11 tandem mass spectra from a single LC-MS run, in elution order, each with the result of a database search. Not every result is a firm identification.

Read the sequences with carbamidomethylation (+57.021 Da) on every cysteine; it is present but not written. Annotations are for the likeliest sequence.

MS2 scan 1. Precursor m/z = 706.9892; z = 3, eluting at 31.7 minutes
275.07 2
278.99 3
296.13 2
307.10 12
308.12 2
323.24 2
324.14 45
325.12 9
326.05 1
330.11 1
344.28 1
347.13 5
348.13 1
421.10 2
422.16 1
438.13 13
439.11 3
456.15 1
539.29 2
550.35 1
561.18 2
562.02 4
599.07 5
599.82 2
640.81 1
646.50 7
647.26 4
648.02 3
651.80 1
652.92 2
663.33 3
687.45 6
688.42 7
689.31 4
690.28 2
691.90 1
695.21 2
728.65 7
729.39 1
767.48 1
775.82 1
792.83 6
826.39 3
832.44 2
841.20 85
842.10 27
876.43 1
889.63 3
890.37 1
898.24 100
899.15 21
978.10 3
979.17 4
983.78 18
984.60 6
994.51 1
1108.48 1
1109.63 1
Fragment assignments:
m/z 687.45: y6
m/z 539.29: y10²⁺
m/z 728.65: y13²⁺ +YSQ
m/z 841.20: y15²⁺ +PQ
m/z 898.24: y16²⁺ +N
m/z 978.10: y17²⁺ +C
m/z 324.14: b2 +YC
m/z 438.13: b3 +N
m/z 663.33: b5 +PQ
m/z 826.39: b6 +Y
m/z 307.10: b2-NH3
m/z 296.13: a2
m/z 439.11: b3+i
First choice: YCNPQYSQGAFDGEAVRR as its M+1 isotope
Match confidence: 85%
Mods: only the fixed ones
Formula: C90H132N28O30S
Measured neutral mass: 2117.946 Da (M+1 peak)

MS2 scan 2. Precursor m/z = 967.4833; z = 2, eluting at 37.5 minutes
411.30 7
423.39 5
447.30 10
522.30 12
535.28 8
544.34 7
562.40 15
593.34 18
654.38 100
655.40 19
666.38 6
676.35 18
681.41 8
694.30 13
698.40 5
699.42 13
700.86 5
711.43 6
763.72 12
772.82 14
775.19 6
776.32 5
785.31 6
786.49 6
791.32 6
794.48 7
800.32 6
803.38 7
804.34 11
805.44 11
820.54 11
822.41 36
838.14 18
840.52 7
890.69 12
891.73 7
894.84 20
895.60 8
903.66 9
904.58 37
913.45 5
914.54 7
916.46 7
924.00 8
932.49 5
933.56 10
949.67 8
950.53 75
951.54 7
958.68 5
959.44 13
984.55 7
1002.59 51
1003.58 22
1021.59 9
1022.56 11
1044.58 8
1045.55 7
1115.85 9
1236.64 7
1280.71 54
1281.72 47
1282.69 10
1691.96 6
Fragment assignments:
m/z 535.28: y5
m/z 698.40: y6 +Y
m/z 913.45: y8 +TN
m/z 1044.58: y9 +M
m/z 1280.71: y11 +HV
m/z 924.00: y16²⁺
m/z 654.38: b6
m/z 791.32: b7 +H
m/z 890.69: b8 +V
m/z 1021.59: b9 +M
m/z 1236.64: b11 +TN
m/z 838.14: b15²⁺
m/z 894.84: b16²⁺ +L
m/z 681.41: y6-NH3
m/z 794.48: y7-H2O
m/z 423.39: b4-NH3
m/z 522.30: b5-NH3
m/z 958.68: p-H2O²⁺
m/z 959.44: p-NH3²⁺
m/z 655.40: b6+i
m/z 891.73: b8+i
m/z 1281.72: y11+i
First choice: SRPVVDHVMTNYSGMLK
Match confidence: 99%
Mods: none
Formula: C83H136N24O25S2
Measured neutral mass: 1932.952 Da

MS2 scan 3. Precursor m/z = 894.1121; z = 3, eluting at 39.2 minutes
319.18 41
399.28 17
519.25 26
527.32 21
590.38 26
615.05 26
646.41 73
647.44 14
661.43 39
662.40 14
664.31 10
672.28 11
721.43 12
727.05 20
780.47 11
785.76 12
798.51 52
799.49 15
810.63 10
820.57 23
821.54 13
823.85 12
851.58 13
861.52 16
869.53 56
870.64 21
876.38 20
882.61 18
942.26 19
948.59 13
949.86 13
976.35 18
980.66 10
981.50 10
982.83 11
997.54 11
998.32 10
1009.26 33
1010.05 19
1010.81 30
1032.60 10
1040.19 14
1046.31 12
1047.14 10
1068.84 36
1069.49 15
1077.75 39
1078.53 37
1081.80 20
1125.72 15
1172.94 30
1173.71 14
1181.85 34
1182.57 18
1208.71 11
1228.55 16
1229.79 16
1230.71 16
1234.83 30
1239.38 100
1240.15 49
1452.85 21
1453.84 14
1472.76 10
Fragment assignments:
m/z 319.18: y3 +N(+0.98)GK
m/z 519.25: y5 +SI
m/z 590.38: y6 +A
m/z 661.43: y7 +A
m/z 798.51: y8 +H
m/z 869.53: y9 +A
m/z 997.54: y10 +Q
m/z 1228.55: y12 +CA
m/z 615.05: y12²⁺
m/z 672.28: y13²⁺ +D
m/z 1472.76: y14 +E
m/z 810.63: y15²⁺ +F
m/z 980.66: y18²⁺ +VQL
m/z 1009.26: y19²⁺ +G
m/z 1077.75: y20²⁺ +H
m/z 1234.83: y23²⁺ +ADK
m/z 399.28: b4
m/z 527.32: b5 +K
m/z 721.43: b7 +HG
m/z 820.57: b8 +V
m/z 948.59: b9 +Q
m/z 1208.71: b11 +LF
m/z 1452.85: b13 +ED
m/z 727.05: b13²⁺
m/z 942.26: b17²⁺
m/z 1010.81: b18²⁺ +H
m/z 1046.31: b19²⁺ +A
m/z 1081.80: b20²⁺ +A
m/z 1181.85: b22²⁺ +SI
m/z 1239.38: b23²⁺ +N(+0.98)
m/z 780.47: y8-H2O
m/z 851.58: y9-H2O
m/z 646.41: b6-H2O
m/z 662.40: y7+i
m/z 799.49: y8+i
m/z 821.54: b8+i
m/z 870.64: y9+i
m/z 1453.84: b13+i
First choice: VIADKHGVQLFEDCAQAHAASIN(+0.98)GK
Match confidence: 95%
Mods: deamidation on N23
Formula: C115H182N34O38S
Measured neutral mass: 2679.314 Da

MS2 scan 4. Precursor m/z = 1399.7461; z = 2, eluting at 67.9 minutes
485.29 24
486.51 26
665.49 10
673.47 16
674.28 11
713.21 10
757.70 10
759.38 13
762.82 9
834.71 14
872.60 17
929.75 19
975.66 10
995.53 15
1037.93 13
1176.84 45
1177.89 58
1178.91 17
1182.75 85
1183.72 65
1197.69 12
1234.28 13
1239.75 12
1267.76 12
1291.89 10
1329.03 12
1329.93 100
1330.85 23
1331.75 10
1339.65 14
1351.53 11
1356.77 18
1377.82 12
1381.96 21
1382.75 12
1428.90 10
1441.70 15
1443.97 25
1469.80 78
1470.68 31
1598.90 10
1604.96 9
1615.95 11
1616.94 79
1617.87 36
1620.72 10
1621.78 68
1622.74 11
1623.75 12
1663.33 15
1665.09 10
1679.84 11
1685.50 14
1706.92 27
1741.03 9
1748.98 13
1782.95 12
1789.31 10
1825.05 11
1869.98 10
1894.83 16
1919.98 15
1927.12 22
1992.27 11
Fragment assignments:
m/z 759.38: y8
m/z 929.75: y10 +GL
m/z 1182.75: y13 +PGV
m/z 1329.93: y14 +F
m/z 665.49: y14²⁺
m/z 1741.03: y18
m/z 673.47: b6
m/z 1356.77: b13
m/z 1469.80: b14 +I
m/z 1616.94: b15 +F
m/z 1869.98: b18 +PGV
m/z 1234.28: b25²⁺
m/z 1339.65: b13-NH3
m/z 1598.90: b15-H2O
m/z 872.60: y9 or b8
m/z 1927.12: b19 or y20
m/z 1183.72: y13+i
m/z 1330.85: y14+i
m/z 1470.68: b14+i
m/z 1617.87: b15+i
First choice: GTTYHIAQAN(+0.98)NALIFPGVGLGVIASNAK
Match confidence: 55%
Alternatives: GTTYHIAQ(+0.98)ANNALIFPGVGLGVIASNAK, 20%; GTTYHIAQANN(+0.98)ALIFPGVGLGVIASNAK, 10%
Measured neutral mass: 2797.478 Da

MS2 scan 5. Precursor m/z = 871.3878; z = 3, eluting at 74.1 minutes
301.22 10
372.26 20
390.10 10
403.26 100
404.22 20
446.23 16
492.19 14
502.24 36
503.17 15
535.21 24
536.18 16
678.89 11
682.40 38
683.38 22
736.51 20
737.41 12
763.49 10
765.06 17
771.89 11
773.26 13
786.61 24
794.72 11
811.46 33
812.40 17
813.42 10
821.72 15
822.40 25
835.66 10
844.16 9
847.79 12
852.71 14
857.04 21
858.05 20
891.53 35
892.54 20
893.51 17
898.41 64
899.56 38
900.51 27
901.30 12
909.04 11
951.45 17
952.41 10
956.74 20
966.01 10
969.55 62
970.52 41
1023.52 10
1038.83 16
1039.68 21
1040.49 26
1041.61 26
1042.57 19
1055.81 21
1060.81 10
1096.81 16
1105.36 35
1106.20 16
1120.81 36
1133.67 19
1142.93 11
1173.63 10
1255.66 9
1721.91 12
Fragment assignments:
m/z 403.26: y3 +PMR
m/z 502.24: y4 +V
m/z 891.53: y7 +PYE
m/z 446.23: y7²⁺
m/z 682.40: y12²⁺
m/z 951.45: y16²⁺
m/z 1133.67: b9
m/z 1055.81: b18²⁺
m/z 1105.36: b19²⁺ +V
m/z 1173.63: y10-H2O
m/z 404.22: y3+i
m/z 503.17: y4+i
m/z 892.54: y7+i
First choice: YGNLFDM(+15.99)YLDATGENPYEVPMR as its M+1 isotope
Match confidence: 65%
Alternatives: YGN(+0.98)LFDM(+15.99)YLDATGENPYEVPMR, 20%
Measured neutral mass: 2611.142 Da (M+1 peak)

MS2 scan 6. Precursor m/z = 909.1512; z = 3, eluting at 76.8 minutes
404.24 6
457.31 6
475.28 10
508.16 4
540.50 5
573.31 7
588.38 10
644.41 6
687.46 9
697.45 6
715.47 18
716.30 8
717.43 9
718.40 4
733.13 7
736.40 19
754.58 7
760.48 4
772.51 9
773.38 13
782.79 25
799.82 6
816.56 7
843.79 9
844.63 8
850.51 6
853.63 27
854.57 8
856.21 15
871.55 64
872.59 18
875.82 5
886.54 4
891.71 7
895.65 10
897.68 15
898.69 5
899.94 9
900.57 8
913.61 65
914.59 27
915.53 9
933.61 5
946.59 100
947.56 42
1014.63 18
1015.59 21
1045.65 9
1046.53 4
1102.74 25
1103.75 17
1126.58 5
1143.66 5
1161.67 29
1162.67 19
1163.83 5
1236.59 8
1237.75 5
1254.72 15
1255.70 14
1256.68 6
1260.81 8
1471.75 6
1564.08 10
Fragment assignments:
m/z 404.24: y3 +TQR
m/z 475.28: y4 +A
m/z 588.38: y5 +L
m/z 717.43: y6 +E
m/z 816.56: y7 +V
m/z 913.61: y8 +P
m/z 1014.63: y9 +T
m/z 1161.67: y10 +F
m/z 687.46: y12²⁺ +LV
m/z 736.40: y13²⁺ +P
m/z 1254.72: b11
m/z 733.13: b13²⁺ +PL
m/z 782.79: b14²⁺ +V
m/z 856.21: b15²⁺ +F
m/z 895.65: y8-H2O
m/z 1143.66: y10-H2O
m/z 1236.59: b11-H2O
m/z 773.38: b14-H2O²⁺
m/z 897.68: b16-H2O²⁺
m/z 718.40: y6+i
m/z 914.59: y8+i
m/z 1162.67: y10+i
m/z 1237.75: b11-H2O+i
m/z 1255.70: b11+i
First choice: EGETVDLHIM(+15.99)IPLVFTPVELATQR as its M+1 isotope
Match confidence: 90%
Mods: oxidation on M10
Formula: C122H198N30O38S
Measured neutral mass: 2724.432 Da (M+1 peak)

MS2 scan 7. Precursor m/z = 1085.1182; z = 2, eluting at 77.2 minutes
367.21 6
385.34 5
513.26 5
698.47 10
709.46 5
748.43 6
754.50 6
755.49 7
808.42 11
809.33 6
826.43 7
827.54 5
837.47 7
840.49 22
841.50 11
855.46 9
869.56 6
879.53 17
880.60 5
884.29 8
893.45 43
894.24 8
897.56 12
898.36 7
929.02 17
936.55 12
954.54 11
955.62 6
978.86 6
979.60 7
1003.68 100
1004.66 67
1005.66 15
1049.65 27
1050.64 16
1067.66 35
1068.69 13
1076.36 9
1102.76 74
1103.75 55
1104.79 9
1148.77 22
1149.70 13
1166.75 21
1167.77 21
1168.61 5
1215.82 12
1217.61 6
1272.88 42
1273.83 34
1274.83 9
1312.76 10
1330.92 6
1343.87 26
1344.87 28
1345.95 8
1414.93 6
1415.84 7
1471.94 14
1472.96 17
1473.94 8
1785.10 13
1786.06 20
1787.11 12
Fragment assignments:
m/z 748.43: y6
m/z 1003.68: y9 +PSA
m/z 1102.76: y10 +V
m/z 1215.82: y11 +I
m/z 1272.88: y12 +G
m/z 1343.87: y13 +A
m/z 1414.93: y14 +A
m/z 1471.94: y15 +G
m/z 1785.10: y18 +PTN(+0.98)
m/z 893.45: y18²⁺
m/z 385.34: b4
m/z 698.47: b7 +PTN(+0.98)
m/z 755.49: b8 +G
m/z 826.43: b9 +A
m/z 897.56: b10 +A
m/z 954.54: b11 +G
m/z 1067.66: b12 +I
m/z 1166.75: b13 +V
m/z 884.29: y18-H2O²⁺
m/z 367.21: b4-H2O
m/z 808.42: b9-H2O
m/z 879.53: b10-H2O
m/z 936.55: b11-H2O
m/z 1049.65: b12-H2O
m/z 1148.77: b13-H2O
m/z 869.56: a10
m/z 1076.36: p-H2O²⁺
m/z 809.33: b9-H2O+i
m/z 955.62: b11+i
m/z 1004.66: y9+i
m/z 1068.69: b12+i
m/z 1103.75: y10+i
m/z 1273.83: y12+i
First choice: LVTAPTN(+0.98)GAAGIVPSALEFVLK
Match confidence: 85%
Mods: deamidation on N7
Formula: C100H165N23O30
Measured neutral mass: 2168.222 Da

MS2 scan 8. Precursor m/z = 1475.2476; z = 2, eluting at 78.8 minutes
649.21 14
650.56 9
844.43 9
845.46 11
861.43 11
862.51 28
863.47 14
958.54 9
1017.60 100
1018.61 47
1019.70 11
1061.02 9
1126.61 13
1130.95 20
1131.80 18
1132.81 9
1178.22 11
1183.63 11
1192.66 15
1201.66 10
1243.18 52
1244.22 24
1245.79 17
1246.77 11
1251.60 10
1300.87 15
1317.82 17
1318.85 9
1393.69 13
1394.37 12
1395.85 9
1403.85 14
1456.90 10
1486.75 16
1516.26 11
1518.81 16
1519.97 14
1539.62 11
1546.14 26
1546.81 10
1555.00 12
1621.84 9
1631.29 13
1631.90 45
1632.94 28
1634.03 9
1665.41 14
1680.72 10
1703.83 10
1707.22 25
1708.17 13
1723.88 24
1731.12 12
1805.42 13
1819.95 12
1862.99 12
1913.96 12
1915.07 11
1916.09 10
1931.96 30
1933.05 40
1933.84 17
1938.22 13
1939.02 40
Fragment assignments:
m/z 1017.60: y11
m/z 1130.95: y12 +I
m/z 1245.79: y13 +D
m/z 1403.85: y15 +SA
m/z 1518.81: y16 +D
m/z 1631.90: y17 +L
m/z 1731.12: y18 +V
m/z 861.43: b9
m/z 958.54: b10 +P
m/z 1317.82: b13 +FLV
m/z 1703.83: b17
m/z 1931.96: b19 +DI
m/z 844.43: b9-NH3
m/z 1201.66: b12-NH3
m/z 1300.87: b13-NH3
m/z 1913.96: b19-H2O
m/z 1018.61: y11+i
m/z 1131.80: y12+i
m/z 1246.77: y13+i
m/z 1318.85: b13+i
m/z 1519.97: y16+i
m/z 1933.05: b19+i
First choice: TSMELGGNAPFLVLDSADIPTAVTAAMAGK as its M+1 isotope
Match confidence: 80%
Alternatives: TSMELGGN(+0.98)APFLVLDSADIPTAVTAAMAGK, 10%
Measured neutral mass: 2948.481 Da (M+1 peak)

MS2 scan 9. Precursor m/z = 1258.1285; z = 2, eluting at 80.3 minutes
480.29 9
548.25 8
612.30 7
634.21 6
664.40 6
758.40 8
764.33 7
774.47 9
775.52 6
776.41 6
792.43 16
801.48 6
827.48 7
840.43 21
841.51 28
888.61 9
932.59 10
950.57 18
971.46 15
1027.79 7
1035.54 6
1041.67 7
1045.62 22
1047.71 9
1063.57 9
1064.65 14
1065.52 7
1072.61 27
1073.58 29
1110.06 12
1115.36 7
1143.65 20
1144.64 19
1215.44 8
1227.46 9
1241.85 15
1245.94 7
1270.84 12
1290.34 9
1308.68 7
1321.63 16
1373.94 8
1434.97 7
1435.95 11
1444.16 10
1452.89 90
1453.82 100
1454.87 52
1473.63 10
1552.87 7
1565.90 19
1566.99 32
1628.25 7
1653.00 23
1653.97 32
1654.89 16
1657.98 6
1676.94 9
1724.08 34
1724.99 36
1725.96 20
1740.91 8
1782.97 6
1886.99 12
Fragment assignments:
m/z 840.43: y7
m/z 971.46: y8 +M
m/z 1072.61: y9 +T
m/z 1143.65: y10 +A
m/z 1452.89: y13 +PVL
m/z 1565.90: y14 +L
m/z 1653.00: y15 +S
m/z 1724.08: y16 +A
m/z 1886.99: y17 +Y
m/z 792.43: b7
m/z 950.57: b9 +AS
m/z 1063.57: b10 +L
m/z 664.40: y5-H2O
m/z 1434.97: y13-H2O
m/z 1435.95: y13-NH3
m/z 612.30: b6-NH3
m/z 774.47: b7-H2O
m/z 932.59: b9-H2O
m/z 1045.62: b10-H2O
m/z 1241.85: b12-H2O
m/z 1657.98: b16-H2O
m/z 764.33: a7
m/z 1035.54: a10
m/z 1453.82: y13+i
m/z 1724.99: y16+i
First choice: LIASEN(+0.98)YASLPVLATMGTWFSDK
Match confidence: 40%
Measured neutral mass: 2514.242 Da

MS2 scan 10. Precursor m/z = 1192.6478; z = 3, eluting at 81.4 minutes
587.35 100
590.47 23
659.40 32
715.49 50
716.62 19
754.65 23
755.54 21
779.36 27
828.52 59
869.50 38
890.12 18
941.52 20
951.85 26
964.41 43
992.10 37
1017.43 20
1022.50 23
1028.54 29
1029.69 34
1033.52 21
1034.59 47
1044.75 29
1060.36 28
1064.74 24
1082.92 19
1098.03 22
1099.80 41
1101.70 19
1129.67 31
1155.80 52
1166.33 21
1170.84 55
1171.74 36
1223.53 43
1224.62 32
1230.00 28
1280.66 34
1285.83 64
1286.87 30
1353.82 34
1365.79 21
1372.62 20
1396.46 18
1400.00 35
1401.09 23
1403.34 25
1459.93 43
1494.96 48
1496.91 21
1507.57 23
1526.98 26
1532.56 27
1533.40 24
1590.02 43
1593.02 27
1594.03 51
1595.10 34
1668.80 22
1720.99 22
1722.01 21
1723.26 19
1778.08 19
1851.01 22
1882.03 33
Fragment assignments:
m/z 587.35: y5
m/z 715.49: y6 +K
m/z 828.52: y7 +L
m/z 941.52: y8 +I
m/z 1028.54: y9 +S
m/z 1099.80: y10 +A
m/z 1170.84: y11 +A
m/z 1285.83: y12 +D
m/z 1526.98: y15 +GAI
m/z 992.10: y21²⁺
m/z 1155.80: y24²⁺ +N(+0.98)LV
m/z 1280.66: y26²⁺ +IH
m/z 1022.50: y30³⁺
m/z 1060.36: y31³⁺ +L
m/z 659.40: b6
m/z 1129.67: b10
m/z 1494.96: b13 +HN(+0.98)L
m/z 1594.03: b14 +V
m/z 890.12: b17²⁺ +GAG
m/z 1029.69: b31³⁺
m/z 754.65: b7-H2O
m/z 869.50: b8-H2O
m/z 1365.79: b28-H2O²⁺
m/z 1101.70: a10
m/z 1098.03: y32³⁺ or y23²⁺
m/z 716.62: y6+i
m/z 1171.74: y11+i
m/z 1286.87: y12+i
m/z 1595.10: b14+i
First choice: GDIILFIDEIHN(+0.98)LVGAGAAEGAIDAASILKPMLAR
Match confidence: 80%
Alternatives: GDIILFIDEIHNLVGAGAAEGAIDAASILKPMLAR as its M+1 isotope, 15%
Measured neutral mass: 3574.922 Da

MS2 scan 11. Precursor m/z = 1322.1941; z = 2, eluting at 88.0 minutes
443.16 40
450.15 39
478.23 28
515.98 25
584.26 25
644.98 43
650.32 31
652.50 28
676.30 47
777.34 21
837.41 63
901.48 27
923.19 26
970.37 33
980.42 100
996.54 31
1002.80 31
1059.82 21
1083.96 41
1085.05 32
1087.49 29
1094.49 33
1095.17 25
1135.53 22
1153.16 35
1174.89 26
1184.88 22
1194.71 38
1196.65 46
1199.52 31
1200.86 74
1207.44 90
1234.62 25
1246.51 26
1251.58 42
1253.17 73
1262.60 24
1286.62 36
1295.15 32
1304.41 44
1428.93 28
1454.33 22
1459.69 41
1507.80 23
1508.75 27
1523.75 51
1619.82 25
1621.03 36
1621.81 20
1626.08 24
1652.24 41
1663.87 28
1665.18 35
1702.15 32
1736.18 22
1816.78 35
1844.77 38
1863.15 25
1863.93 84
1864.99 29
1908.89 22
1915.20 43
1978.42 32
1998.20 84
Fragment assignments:
m/z 1094.49: y10
m/z 1207.44: y11 +I
m/z 1619.82: y15
m/z 1863.93: y17 +EN(+0.98)
m/z 1665.18: b15
m/z 1736.18: b16 +A
m/z 1998.20: b18 +FD
m/z 1234.62: b11-H2O
First choice: LEKPQAIEN(+0.98)LDAIIDAFDAVMVAR
Match confidence: 25%
Alternatives: LEKPQAIENLDAIIDAFDAVMVAR(+0.98), 5%
Measured neutral mass: 2642.374 Da

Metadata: The sample was obtained from Cutibacterium granulosum DSM 20700. Proteolysis was carried out with trypsin. Note that the data were acquired on Orbitrap Fusion Lumos with CID fragmentation. MS2 resolution: low (0.5 m/z tolerance).